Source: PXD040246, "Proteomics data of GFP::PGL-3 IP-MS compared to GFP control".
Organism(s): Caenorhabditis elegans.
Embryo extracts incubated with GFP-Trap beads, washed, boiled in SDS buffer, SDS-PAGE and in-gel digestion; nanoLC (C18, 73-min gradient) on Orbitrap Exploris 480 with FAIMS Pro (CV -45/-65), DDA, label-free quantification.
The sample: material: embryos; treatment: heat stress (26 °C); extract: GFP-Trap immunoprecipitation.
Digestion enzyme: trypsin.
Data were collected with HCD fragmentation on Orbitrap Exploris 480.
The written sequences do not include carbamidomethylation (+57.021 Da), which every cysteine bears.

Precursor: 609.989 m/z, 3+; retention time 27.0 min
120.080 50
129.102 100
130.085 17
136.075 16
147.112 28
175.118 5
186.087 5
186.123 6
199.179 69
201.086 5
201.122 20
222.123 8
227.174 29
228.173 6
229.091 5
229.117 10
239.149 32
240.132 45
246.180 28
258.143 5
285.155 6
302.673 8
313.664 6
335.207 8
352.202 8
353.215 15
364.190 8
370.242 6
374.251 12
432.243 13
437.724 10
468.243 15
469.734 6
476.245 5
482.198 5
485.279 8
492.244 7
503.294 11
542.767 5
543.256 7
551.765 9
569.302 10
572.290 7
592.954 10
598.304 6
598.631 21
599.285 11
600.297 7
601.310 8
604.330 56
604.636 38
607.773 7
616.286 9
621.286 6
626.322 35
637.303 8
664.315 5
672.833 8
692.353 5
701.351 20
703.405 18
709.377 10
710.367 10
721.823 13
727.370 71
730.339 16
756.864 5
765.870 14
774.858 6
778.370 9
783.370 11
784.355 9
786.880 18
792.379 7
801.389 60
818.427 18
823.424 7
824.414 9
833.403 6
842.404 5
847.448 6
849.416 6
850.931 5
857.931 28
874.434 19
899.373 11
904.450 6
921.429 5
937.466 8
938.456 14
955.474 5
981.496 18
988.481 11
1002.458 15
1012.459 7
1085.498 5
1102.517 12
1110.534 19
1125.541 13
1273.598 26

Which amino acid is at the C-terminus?
K, lysine.

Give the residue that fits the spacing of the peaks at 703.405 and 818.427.
The gap equals 115.022 and corresponds to aspartate (D), which has a residue mass of 115.027.

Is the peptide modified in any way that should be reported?
Nope.

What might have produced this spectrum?
* ILAEKYEYDVTEARK - 99%

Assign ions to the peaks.
129.102	y1-H2O
199.179	a2
801.389	y13²⁺
227.174	b2
147.112	y1
857.931	y14²⁺
1273.598	y10
701.351	y11²⁺
1110.534	y9
818.427	y7
703.405	y6
981.496	y8
130.085	y1-NH3
136.075	Y immonium
765.870	y12²⁺
1125.541	b9
374.251	y3
503.294	y4
485.279	y4-H2O
352.202	y6²⁺
637.303	y10²⁺
302.673	y5²⁺
572.290	y14³⁺
792.379	y13-H2O²⁺
492.244	AEKY internal
847.448	b7
849.416	y14-NH3²⁺
756.864	y12-H2O²⁺
692.353	y11-H2O²⁺